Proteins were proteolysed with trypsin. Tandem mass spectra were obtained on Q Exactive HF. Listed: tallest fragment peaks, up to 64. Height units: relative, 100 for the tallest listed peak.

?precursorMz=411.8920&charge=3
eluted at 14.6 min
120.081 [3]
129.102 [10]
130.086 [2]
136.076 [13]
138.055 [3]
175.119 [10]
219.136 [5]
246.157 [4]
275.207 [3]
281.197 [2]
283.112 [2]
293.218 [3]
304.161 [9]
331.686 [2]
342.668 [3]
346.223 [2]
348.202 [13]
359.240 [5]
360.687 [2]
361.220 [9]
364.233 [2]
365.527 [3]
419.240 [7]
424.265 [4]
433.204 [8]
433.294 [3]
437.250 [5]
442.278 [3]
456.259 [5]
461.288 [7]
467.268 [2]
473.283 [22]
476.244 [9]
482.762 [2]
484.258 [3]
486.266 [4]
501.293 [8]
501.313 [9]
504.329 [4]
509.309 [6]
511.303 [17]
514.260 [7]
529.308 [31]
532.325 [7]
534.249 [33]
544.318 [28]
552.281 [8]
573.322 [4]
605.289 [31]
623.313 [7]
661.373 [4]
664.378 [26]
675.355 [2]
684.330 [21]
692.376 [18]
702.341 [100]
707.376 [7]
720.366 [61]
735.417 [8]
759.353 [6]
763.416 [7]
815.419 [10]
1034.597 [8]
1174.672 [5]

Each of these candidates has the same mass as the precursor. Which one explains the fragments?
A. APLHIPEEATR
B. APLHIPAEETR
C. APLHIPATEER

Answer: C

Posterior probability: 0.99
Ion assignments: 702.341: y6, 534.249: y4, 605.289: y5, 684.330: y6-H2O, 348.202: int. PLH, 175.119: y1, 815.419: y7, 304.161: y2, 433.204: y3, 419.240: b4, 532.325: b5, 461.288: int. PLHI, 504.329: a5, 342.668: y6-H2O²⁺, 364.233: int. LHI